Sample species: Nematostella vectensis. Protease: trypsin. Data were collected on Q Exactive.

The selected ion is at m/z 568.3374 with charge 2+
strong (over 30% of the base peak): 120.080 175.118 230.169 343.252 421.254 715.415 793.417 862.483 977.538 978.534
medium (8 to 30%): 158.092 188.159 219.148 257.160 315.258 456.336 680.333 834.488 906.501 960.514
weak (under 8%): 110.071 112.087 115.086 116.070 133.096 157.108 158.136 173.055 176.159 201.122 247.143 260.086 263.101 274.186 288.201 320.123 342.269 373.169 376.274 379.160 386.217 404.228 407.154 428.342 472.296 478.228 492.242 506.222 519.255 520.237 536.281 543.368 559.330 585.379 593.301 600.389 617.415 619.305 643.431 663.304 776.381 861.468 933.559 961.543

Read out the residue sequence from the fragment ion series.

The uncharged mass of the precursor at m/z 568.3374 (2+) is 1134.660 Da.

y ions read from the C-terminal end; the starting point is water plus a proton (19.018):
y1 175.118: +156.100 = R
y2 274.186: +99.068 = V
y3 421.254: +147.068 = F
y4 536.281: +115.027 = D
y5 593.301: +57.020 = G
y6 680.333: +87.032 = S
y7 793.417: +113.084 = L/I
From the last y ion up to MH+: 342.25 = L/I with the terminal +229.16

The b ions, taken from the N-terminus, build up from a proton (1.007):
b1 343.252: +342.245 = L/I with the terminal +229.16
b2 456.336: +113.084 = L/I
b3 543.368: +87.032 = S
b4 600.389: +57.021 = G
b5 715.415: +115.026 = D
b6 862.483: +147.068 = F
b7 961.543: +99.060 = V
Step from the final b ion to the whole peptide (MH+ - H2O): 156.11 = R

matched_peptide = [TMT6plex]-ILSGDFVR; calculated_mass = 1134.660 Da. The ladders do not distinguish L from I.

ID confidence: 0.99
Marked peaks: y1 (175.118), y2 (274.186), y3 (421.254), y4 (536.281), y5 (593.301), y6 (680.333), y7 (793.417), b1 (343.252), b2 (456.336), b3 (543.368), b4 (600.389), b5 (715.415), b6 (862.483), b7 (961.543), y1-H2O (157.108), y1-NH3 (158.092), y2-NH3 (257.160), y3-NH3 (404.228), y4-NH3 (519.255), y6-NH3 (663.304), a1 (315.258), a2 (428.342), a6 (834.488), a7 (933.559), p-H2O^2+ (559.330), int. GD (173.055), int. LS (201.122), int. FV-CO (219.148), int. FV (247.143), int. SGD (260.086), int. DF (263.101), int. GDF (320.123), int. LSGD (373.169), int. SGDF (407.154), immonium R-NH3 (112.087), immonium F (120.080), cleaved tag (230.169)